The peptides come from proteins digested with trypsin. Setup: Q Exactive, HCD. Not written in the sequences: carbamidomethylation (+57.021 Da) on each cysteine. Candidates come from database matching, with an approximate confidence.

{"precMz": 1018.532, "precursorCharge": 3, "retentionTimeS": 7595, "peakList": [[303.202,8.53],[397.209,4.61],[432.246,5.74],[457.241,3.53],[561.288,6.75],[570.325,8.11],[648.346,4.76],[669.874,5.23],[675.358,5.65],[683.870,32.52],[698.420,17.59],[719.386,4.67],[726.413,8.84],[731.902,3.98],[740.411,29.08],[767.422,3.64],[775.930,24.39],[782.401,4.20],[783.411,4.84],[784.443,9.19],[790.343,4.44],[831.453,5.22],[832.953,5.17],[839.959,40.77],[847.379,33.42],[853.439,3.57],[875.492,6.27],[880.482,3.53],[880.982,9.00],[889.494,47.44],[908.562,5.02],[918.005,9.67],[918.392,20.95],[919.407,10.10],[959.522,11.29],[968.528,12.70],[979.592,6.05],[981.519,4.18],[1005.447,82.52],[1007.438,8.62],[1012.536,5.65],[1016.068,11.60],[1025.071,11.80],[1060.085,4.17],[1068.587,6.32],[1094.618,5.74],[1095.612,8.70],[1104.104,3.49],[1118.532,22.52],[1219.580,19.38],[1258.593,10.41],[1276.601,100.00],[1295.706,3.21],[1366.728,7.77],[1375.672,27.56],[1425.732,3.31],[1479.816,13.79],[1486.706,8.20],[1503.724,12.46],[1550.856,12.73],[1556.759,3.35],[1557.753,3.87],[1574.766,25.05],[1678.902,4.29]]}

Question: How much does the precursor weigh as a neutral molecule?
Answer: Take the m/z, subtract 1.00728, multiply what remains by 3, and you get 3052.574 Da.

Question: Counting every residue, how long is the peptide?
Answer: Length: 30 residues.

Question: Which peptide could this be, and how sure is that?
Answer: {"IKEQAKPIADSNAIAQVGTISAGNDEEVGK": "99%"}

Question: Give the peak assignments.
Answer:
303.202 y3
397.209 int. PIAD
432.246 y4
457.241 int. KEQA
561.288 y5
570.325 b5
648.346 b12(2+)
675.358 b13-NH3(2+)
683.870 b13(2+)
698.420 b6
731.902 b14-NH3(2+)
740.411 b14(2+)
767.422 b15-NH3(2+)
775.930 b15(2+)
831.453 b16-NH3(2+)
839.959 b16(2+)
847.379 y8
880.482 b17-H2O(2+)
880.982 b17-NH3(2+)
889.494 b17(2+)
908.562 b8
918.005 b18(2+)
959.522 b19-H2O(2+)
968.528 b19(2+)
979.592 b9
1005.447 y10
1016.068 b20-H2O(2+)
1025.071 b20(2+)
1068.587 b21(2+)
1094.618 b10
1104.104 b22(2+)
1118.532 y11
1219.580 y12
1258.593 y13-H2O
1276.601 y13
1295.706 b12
1366.728 b13
1375.672 y14
1425.732 b28(2+)
1479.816 b14
1486.706 y15-NH3
1503.724 y15
1550.856 b15
1556.759 y16-H2O
1557.753 y16-H2O isotope
1574.766 y16
1678.902 b16